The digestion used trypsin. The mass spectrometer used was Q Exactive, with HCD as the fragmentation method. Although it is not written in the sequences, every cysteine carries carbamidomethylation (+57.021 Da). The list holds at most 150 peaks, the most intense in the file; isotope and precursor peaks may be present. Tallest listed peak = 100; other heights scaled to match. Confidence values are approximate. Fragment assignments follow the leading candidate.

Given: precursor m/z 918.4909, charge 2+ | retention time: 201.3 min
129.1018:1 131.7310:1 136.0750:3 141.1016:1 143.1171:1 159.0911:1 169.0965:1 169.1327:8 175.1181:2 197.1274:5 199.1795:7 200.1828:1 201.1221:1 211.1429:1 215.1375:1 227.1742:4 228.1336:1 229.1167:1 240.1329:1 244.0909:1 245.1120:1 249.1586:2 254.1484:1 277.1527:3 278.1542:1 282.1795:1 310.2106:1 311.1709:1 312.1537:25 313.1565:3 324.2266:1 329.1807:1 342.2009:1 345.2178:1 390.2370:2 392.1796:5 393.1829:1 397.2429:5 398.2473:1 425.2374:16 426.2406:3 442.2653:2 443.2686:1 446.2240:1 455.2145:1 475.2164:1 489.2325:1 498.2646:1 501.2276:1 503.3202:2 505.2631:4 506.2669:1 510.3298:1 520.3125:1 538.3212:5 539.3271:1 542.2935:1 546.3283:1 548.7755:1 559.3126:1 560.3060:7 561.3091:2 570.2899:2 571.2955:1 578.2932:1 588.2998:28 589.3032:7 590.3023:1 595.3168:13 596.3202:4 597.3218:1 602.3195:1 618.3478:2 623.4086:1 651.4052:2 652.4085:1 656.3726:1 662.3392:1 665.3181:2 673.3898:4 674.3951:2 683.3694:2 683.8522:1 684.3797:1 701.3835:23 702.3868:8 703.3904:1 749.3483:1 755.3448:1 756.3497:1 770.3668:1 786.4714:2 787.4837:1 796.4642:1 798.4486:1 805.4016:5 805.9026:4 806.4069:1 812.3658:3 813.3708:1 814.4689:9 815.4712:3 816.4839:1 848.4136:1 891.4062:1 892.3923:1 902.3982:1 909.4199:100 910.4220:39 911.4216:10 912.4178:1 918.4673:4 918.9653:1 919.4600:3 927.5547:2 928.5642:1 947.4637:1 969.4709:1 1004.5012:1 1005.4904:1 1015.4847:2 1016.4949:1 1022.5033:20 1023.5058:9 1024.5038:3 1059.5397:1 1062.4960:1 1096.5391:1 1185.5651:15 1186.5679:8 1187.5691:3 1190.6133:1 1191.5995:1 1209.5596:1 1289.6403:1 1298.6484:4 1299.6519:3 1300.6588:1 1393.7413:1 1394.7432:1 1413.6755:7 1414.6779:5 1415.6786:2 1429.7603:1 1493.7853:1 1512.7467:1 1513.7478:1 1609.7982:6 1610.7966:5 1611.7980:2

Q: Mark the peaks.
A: 245.1120 is y2 +PE; 498.2646 is y4 +PR; 595.3168 is y5 +P; 755.3448 is y6 +C; 812.3658 is y7 +G; 909.4199 is y8 +P; 455.2145 is y8++; 1022.5033 is y9 +L; 1185.5651 is y10 +Y; 1298.6484 is y11 +L; 1413.6755 is y12 +D; 1512.7467 is y13 +V; 1609.7982 is y14 +P; 805.4016 is y14++; 227.1742 is b2 +LI; 324.2266 is b3 +P; 538.3212 is b5 +VD; 651.4052 is b6 +L; 814.4689 is b7 +Y; 927.5547 is b8 +L; 578.2932 is y5-NH3; 891.4062 is y8-H2O; 892.3923 is y8-NH3; 1004.5012 is y9-H2O; 520.3125 is b5-H2O; 199.1795 is a2; 510.3298 is a5; 623.4086 is a6; 786.4714 is a7; 169.1327 is int PV-CO; 197.1274 is int PV; 201.1221 is int DL-CO; 211.1429 is int IP; 229.1167 is int DL; 249.1586 is int LY-CO; 277.1527 is int LY; 310.2106 is int IPV; 312.1537 is int PVD; 390.2370 is int LYL; 392.1796 is int DLY; 425.2374 is int IPVD; 505.2631 is int DLYL; 588.2998 is int PVDLY; 665.3181 is int PGCPPR; 701.3835 is int PVDLYL; 136.0750 is Imm-Y; 200.1828 is a2 13C; 278.1542 is int LY 13C; 313.1565 is int PVD 13C; 393.1829 is int DLY 13C; 426.2406 is int IPVD 13C; 506.2669 is int DLYL 13C; 539.3271 is b5 13C; 589.3032 is int PVDLY 13C; 590.3023 is int PVDLY 13C2; 596.3202 is y5 13C; 597.3218 is y5 13C2; 652.4085 is b6 13C; 702.3868 is int PVDLYL 13C; 703.3904 is int PVDLYL 13C2; 756.3497 is y6 13C; 805.9026 is y14++ 13C; 806.4069 is y14++ 13C2; 813.3708 is y7 13C; 815.4712 is b7 13C; 910.4220 is y8 13C; 911.4216 is y8 13C2; 912.4178 is y8 13C3; 928.5642 is b8 13C; 1023.5058 is y9 13C; 1024.5038 is y9 13C2; 1186.5679 is y10 13C; 1187.5691 is y10 13C2; 1299.6519 is y11 13C; 1300.6588 is y11 13C2; 1414.6779 is y12 13C; 1415.6786 is y12 13C2; 1513.7478 is y13 13C; 1610.7966 is y14 13C; 1611.7980 is y14 13C2

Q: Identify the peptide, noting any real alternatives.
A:
1. LIPVDLYLPGCPPRPE	0.99

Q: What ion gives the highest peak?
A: m/z 909.4199: y8, the last 8 residues (PGCPPRPE), charge 1+.

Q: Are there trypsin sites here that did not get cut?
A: None were missed.

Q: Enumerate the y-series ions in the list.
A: y2, y4, y5, y6, y7, y8, y9, y10, y11, y12, y13 and y14.